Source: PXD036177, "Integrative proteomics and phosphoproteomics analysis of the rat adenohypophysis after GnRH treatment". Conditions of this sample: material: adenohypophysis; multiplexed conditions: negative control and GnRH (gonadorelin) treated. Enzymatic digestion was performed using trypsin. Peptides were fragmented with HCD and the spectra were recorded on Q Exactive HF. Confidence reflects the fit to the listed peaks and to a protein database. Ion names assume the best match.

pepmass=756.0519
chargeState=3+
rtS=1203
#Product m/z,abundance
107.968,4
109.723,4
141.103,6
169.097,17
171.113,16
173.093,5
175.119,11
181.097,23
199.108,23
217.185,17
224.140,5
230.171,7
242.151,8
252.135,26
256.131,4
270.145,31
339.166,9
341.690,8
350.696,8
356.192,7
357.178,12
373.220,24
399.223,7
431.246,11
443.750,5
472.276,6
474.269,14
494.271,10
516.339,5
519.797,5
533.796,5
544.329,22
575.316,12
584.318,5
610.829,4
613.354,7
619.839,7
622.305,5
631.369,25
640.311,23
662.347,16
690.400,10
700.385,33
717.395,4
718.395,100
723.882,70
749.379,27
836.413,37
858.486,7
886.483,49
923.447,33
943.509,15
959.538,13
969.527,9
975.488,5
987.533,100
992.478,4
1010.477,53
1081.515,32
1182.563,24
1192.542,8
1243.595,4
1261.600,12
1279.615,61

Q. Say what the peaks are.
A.
175.12,y1 +R
373.22,y3 +PT
474.27,y4 +T
575.32,y5 +T
662.35,y6 +S
749.38,y7 +S
836.41,y8 +S
923.45,y9 +S
1010.48,y10 +S
1081.52,y11 +A
1182.56,y12 +T
1279.62,y13 +P
640.31,y13^2
431.25,b2 +(tmt)-SN
544.33,b3 +I
631.37,b4 +S
718.40,b5 +S
886.48,b7 +PA
987.53,b8 +T
356.19,y3-NH3
1261.60,y13-H2O
613.35,b4-H2O
700.39,b5-H2O
969.53,b8-H2O
516.34,a3
690.40,a5
858.49,a7
959.54,a8
141.10,int PA-CO
169.10,int PA
171.11,int TP-CO
173.09,int AT
181.10,int TP-H2O
199.11,int TP
252.14,int PAT-H2O
256.13,int SPA
270.15,int PAT
357.18,int SPAT
230.17,whole tag

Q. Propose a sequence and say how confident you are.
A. (tmt)-SNISSPATPTASSSSSTTPTR - 0.99

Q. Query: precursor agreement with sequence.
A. The calculated m/z equals 756.0502; accordingly, the error equals +2.3 ppm.

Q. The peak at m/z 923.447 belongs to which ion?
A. The annotation at m/z 923.447 is y9, which stands for the last 9 residues (SSSSTTPTR), charge 1+.

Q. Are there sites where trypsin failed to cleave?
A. No site was missed.

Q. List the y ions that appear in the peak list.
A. y1, y3, y4, y5, y6, y7, y8, y9, y10, y11, y12 and y13.